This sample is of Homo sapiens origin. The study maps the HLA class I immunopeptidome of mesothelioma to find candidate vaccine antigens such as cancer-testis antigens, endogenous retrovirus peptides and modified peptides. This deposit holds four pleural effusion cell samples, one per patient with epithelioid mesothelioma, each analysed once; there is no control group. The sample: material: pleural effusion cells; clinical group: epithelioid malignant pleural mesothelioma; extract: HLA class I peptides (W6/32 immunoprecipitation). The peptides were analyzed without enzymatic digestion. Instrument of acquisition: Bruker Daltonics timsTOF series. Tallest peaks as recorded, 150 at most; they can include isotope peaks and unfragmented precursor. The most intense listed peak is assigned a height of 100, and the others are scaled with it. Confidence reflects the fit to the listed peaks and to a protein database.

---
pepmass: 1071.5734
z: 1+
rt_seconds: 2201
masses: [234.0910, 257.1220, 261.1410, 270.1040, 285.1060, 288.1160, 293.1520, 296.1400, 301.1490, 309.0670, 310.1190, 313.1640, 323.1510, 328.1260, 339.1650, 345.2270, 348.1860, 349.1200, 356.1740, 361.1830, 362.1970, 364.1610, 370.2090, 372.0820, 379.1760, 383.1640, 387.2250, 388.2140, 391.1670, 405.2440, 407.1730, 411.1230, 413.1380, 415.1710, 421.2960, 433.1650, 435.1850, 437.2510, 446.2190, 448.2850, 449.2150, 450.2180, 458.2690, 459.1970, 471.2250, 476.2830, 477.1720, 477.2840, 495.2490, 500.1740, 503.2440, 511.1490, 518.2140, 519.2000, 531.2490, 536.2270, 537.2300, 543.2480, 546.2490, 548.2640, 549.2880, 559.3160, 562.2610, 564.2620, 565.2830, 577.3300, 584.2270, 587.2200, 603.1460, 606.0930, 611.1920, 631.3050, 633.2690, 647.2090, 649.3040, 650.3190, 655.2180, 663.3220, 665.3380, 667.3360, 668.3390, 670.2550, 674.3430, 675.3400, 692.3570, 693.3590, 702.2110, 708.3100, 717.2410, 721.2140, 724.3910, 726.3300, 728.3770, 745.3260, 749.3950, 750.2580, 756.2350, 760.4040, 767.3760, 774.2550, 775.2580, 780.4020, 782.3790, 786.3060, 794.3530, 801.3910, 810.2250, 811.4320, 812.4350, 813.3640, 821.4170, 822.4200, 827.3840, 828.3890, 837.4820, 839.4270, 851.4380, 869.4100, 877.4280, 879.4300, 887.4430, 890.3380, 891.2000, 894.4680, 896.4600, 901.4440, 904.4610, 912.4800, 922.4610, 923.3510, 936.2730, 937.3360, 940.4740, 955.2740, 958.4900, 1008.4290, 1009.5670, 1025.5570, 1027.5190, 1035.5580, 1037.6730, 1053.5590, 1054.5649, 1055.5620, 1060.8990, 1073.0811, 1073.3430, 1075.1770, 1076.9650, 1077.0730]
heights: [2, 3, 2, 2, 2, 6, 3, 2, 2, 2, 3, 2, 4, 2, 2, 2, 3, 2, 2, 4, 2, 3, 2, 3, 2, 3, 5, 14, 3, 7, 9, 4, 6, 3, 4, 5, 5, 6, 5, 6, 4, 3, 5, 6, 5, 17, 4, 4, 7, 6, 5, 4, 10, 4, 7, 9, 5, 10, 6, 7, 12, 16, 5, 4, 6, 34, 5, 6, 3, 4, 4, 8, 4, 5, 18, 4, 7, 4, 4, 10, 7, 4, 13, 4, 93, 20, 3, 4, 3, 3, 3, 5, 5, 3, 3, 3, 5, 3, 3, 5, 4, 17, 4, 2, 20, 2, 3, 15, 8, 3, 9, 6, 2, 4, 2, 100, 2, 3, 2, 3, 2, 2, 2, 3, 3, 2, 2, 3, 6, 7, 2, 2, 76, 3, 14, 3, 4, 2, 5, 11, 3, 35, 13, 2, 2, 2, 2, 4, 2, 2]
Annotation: 839.4270: b7, 692.3570: b6, 940.4740: b8, 1053.5590: precursor-18, 577.3300: b5, 693.3590: b6 13C, 649.3040: y6-18, 476.2830: b4, 780.4020: y7, 559.3160: b5-18, 811.4320: a7, 674.3430: b6-18, 1054.5649: precursor-18 13C, 667.3360: y6, 821.4170: b7-18, 812.4350: a7 13C, 405.2440: b3, 668.3390: y6 13C, 495.2490: y4, 448.2850: a4, 288.1160: int ATD, 822.4200: b7-18 13C, 922.4610: b8-18, 435.1850: int ATDF, 458.2690: b4-18, 477.2840: b4 13C, 675.3400: b6-18 13C, 348.1860: int YIA, 912.4800: a8, 1055.5620: precursor-18 13C2, 270.1040: int ATD-18
Hits:
1. KYIATDFTL	firm
Modifications: none | Molecular formula: C51H78N10O15 | Theoretical neutral mass: 1070.5648 Da | Share of listed intensity explained: 53% | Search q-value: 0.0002 | Order taken from the database: K1-Y2